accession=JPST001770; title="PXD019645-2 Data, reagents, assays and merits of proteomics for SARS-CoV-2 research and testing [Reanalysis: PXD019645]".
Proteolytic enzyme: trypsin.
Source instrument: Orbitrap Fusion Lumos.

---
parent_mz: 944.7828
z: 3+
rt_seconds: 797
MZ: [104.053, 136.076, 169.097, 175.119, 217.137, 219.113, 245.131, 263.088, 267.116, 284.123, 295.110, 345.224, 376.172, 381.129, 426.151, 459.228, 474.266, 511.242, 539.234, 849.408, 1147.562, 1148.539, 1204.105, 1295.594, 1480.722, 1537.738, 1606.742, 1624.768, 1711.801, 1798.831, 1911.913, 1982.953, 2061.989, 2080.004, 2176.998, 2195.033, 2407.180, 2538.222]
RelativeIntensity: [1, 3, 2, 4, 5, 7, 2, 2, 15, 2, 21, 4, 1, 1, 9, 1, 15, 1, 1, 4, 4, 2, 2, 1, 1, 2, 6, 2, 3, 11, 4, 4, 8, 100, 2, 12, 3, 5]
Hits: {"YMMIVDPAISSSGPAGSYRPYDEGLR": 0.99}
Elemental formula: C124H190N32O40S2 | Error: +0.3 ppm | Bonds covered: 16 of 25
Fragment assignments:
104.05: Imm-M
136.08: Imm-Y
169.10: int. PA
175.12: y1
217.14: int. MI-28
245.13: int. MI
263.09: int. MM
267.12: a2
284.12: int. DPA
295.11: b2
345.22: y3
376.17: int. MMI
426.15: b3
459.23: int. MIVD
474.27: y4
511.24: a4
539.23: b4
849.41: y7
1147.56: y22^2
1204.11: y23^2
1295.59: b12
1480.72: y13
1537.74: y14
1624.77: y15
1711.80: y16
1798.83: y17
1911.91: y18
1982.95: y19
2061.99: y20-18
2080.00: y20
2195.03: y21
2407.18: y23
2538.22: y24